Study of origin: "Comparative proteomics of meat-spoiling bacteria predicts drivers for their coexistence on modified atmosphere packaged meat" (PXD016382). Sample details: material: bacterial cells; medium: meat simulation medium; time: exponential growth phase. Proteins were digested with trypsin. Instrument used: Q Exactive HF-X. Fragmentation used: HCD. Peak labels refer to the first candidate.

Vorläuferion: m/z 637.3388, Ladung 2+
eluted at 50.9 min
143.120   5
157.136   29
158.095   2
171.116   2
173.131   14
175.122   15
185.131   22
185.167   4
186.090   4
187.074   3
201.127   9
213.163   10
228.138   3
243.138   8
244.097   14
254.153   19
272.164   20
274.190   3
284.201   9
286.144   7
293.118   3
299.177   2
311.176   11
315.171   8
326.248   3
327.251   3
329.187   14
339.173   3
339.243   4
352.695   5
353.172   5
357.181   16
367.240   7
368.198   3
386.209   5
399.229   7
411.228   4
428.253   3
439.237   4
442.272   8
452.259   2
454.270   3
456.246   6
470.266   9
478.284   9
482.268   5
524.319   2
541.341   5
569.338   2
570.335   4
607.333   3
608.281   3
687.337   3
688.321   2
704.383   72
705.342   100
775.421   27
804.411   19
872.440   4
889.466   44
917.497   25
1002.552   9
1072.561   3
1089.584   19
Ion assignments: y1-17 158.095, y1 175.122, b2 187.074, b3 244.097, VPG internal 254.153, GIL internal 284.201, DGI internal 286.144, VPGG internal 311.176, ILV internal 326.248, a4 329.187, b4-18 339.173, y7^2 353.172, b4 357.181, LVPG internal 367.240, DGIL internal 399.229, a5 442.272, b5-18 452.259, b5 470.266, a6 541.341, b6 569.338, y6 608.281, y7-18 687.337, y7-17 688.321, y7 705.342, y8 804.411, y9 917.497
Peptide matches:
  ADGILVPGGFGDR (near certain, 99%)
Modified residues: none; Molecular formula: C56H88N16O18; Theoretical neutral mass: 1272.6463 Da; Explained intensity: 45%; Backbone bonds with an ion: 7 of 12; Precursor neutral mass: 1272.663 Da; Order not fixed by the main ion series: A1-D2, G8-D12